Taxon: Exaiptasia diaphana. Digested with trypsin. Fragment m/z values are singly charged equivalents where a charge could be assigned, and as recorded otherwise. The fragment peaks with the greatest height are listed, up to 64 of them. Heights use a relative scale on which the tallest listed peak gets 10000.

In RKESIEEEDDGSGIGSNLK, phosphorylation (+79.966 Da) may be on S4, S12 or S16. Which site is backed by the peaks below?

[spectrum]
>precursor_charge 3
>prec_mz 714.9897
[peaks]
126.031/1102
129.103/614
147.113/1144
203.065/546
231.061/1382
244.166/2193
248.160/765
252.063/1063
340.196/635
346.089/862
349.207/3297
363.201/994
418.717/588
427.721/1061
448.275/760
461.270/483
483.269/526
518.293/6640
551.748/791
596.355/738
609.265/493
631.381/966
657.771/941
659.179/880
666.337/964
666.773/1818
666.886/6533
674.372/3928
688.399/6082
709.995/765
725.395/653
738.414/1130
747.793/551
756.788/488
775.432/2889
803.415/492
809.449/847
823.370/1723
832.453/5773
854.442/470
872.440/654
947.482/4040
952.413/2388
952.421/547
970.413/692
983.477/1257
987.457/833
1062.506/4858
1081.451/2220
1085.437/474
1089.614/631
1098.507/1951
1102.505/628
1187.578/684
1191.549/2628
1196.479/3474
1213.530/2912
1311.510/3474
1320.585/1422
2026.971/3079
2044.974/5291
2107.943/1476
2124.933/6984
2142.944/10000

Ion evidence (y9 at 832.453, y10 at 947.482 and y11 at 1062.506) fits S4, not S12. The observation of y5 at 518.293, y7 at 688.399 and y9 at 832.453 is consistent with S4 and inconsistent with S16. It is on S4, making the peptide RKES(ph)IEEEDDGSGIGSNLK.

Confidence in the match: 0.99
Annotation: 147.113 y1 | 461.270 y4 | 518.293 y5 | 631.381 y6 | 688.399 y7 | 775.432 y8 | 832.453 y9 | 947.482 y10 | 1062.506 y11 | 1191.549 y12 | 1320.585 y13 | 823.370 b6 | 952.413 b7 | 1081.451 b8 | 1196.479 b9 | 1311.510 b10 | 129.103 y1-H2O | 483.269 b4-H3PO4 | 596.355 b5-H3PO4 | 725.395 b6-H3PO4 | 363.201 b6-H3PO4^2+ | 854.442 b7-H3PO4 | 427.721 b7-H3PO4^2+ | 983.477 b8-H3PO4 | 1098.507 b9-H3PO4 | 1213.530 b10-H3PO4 | 747.793 b13-H2O^2+ | 2142.944 precursor | 203.065 int DD-CO | 231.061 int DD